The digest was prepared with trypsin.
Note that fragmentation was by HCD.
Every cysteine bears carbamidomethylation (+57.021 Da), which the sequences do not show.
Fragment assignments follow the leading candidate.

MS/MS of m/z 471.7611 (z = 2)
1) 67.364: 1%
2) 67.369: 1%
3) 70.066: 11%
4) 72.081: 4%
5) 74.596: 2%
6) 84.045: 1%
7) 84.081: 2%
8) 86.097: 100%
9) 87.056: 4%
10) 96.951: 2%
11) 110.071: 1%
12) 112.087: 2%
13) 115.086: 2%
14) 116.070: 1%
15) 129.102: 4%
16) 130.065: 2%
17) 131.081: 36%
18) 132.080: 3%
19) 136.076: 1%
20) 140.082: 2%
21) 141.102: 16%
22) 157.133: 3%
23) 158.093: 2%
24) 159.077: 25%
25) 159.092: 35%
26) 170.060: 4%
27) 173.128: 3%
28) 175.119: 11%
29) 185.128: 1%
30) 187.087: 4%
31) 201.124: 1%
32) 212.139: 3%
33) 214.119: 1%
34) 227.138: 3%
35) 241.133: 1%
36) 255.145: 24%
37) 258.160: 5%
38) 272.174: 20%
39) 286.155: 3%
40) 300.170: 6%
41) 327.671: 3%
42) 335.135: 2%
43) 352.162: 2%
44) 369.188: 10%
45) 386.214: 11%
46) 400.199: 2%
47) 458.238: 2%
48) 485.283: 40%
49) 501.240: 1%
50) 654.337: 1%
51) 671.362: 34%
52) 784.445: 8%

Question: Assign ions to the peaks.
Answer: 175.119 y1 +R, 272.174 y2 +P, 386.214 y3 +N, 485.283 y4 +V, 784.445 y6 +LW, 159.077 b2 +SA, 458.238 b4 +LW, 158.093 y1-NH3, 255.145 y2-NH3, 369.188 y3-NH3, 327.671 y5-NH3²⁺, 131.081 a2, 157.133 internal-AL-CO, 185.128 internal-AL, 214.119 internal-VN, 258.160 internal-WV-CO, 286.155 internal-WV, 300.170 internal-LW, 400.199 internal-WVN, 70.066 Imm-P, 72.081 Imm-V, 86.097 Imm-L/I, 87.056 Imm-N, 112.087 Imm-R-NH3, 159.092 Imm-W

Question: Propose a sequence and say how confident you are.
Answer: SALWVNPR
Conf.: very strong
Runners-up: none

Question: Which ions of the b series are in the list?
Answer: b2 and b4.

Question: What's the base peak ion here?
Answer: Peak at m/z 86.097, assigned Imm-L/I: the immonium ion of leucine or isoleucine.